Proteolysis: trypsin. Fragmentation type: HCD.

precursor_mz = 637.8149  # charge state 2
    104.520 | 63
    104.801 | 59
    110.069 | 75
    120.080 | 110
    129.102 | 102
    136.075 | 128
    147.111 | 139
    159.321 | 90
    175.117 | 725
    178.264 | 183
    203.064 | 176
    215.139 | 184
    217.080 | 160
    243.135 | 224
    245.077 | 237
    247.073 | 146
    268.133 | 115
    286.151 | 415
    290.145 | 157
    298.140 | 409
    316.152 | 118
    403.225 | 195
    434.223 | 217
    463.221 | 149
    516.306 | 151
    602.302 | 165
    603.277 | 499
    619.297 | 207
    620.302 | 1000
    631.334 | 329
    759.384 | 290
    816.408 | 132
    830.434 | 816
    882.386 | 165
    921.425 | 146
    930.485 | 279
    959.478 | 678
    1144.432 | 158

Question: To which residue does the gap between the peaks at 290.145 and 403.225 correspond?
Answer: A difference of 113.080 is observed; it matches leucine or isoleucine (L/I), residue mass 113.084.

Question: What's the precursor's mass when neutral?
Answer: 1273.615 Da, i.e. (m/z − 1.00728) × 2.

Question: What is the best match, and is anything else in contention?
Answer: DSLEAQDIIDR
Assignment confidence: very high, 99%

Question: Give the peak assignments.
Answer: 175.117 y1; 203.064 b2; 290.145 y2; 298.140 b3-18; 316.152 b3; 403.225 y3; 516.306 y4; 631.334 y5; 759.384 y6; 830.434 y7; 959.478 y8

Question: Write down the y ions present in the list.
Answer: y1, y2, y3, y4, y5, y6, y7 and y8.

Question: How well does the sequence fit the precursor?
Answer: The theoretical value, m/z 637.8148, yields a relative error of +0.2 ppm.

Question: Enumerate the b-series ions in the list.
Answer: b2 and b3.